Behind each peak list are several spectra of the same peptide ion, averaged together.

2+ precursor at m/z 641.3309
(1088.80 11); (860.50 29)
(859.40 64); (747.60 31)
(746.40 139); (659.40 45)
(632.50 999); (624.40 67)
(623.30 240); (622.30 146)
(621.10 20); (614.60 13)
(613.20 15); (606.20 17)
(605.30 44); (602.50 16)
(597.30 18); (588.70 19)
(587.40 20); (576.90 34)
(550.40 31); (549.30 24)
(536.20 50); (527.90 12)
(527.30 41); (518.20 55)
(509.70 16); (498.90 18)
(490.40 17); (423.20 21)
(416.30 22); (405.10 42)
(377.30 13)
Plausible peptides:
1. EVGHLSGGELQR (99%)
PTMs: none; Formula: C53H88N18O19; Share of listed intensity explained: 81%; Backbone bonds with an ion: 5 of 11; Source protein: Translation initiation factor rli1 (rli1, O60102); Protein positions: 216-227
Fragment ions: 416.30 -> y3, 659.40 -> y6, 746.40 -> y7, 859.40 -> y8, 576.90 -> y11 2+, 423.20 -> b4, 536.20 -> b5, 623.30 -> b6, 405.10 -> b4-H2O, 518.20 -> b5-H2O, 605.30 -> b6-H2O, 632.50 -> prec-H2O 2+, 606.20 -> b6-H2O isotope, 624.40 -> b6 isotope, 747.60 -> y7 isotope, 860.50 -> y8 isotope

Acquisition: In terms of species, the sample is from Schizosaccharomyces pombe. How were the ions fragmented? By CID. Fragments were measured at unit resolution, so match them within 0.5 m/z.